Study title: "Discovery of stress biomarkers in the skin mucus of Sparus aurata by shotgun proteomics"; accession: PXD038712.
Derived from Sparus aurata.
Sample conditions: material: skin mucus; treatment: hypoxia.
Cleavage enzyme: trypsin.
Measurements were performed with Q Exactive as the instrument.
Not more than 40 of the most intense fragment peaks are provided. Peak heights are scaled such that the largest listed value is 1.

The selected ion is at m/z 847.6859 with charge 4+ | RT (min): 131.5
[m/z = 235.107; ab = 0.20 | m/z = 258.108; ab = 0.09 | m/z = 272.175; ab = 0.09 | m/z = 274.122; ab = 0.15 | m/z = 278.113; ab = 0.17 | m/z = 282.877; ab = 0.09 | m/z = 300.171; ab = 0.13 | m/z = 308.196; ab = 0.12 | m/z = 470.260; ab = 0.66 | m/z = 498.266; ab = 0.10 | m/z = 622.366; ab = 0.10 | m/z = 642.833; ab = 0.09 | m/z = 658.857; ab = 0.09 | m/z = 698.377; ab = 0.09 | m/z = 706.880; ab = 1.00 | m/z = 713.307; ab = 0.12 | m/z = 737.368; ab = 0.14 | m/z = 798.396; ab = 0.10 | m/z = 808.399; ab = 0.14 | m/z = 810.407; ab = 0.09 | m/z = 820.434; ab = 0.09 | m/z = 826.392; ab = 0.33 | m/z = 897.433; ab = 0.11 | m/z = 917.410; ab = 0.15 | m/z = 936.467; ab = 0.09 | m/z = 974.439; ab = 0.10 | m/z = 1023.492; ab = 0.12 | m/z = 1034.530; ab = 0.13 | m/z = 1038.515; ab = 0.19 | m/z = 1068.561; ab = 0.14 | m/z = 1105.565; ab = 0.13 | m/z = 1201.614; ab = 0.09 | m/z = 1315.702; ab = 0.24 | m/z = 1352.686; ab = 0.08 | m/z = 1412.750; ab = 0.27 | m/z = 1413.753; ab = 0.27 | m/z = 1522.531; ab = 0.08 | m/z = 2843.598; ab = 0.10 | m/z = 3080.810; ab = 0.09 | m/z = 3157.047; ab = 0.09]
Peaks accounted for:
mz,ion
820.434,y7
1034.530,y9 +VD
1105.565,y10 +A
1315.702,y12 +PI
1412.750,y13 +P
706.880,y13++
235.107,b2 +AY
1201.614,y11-NH3
308.196,internal IPP
1413.753,y13 isotope
Potential peptides:
1) AYYNLLNQVAPKGDEEGIPPIAVDMSGLREK (confidence 60%)
2) another sequence or form (confidence 40%)
Precursor neutral mass: 3386.714 Da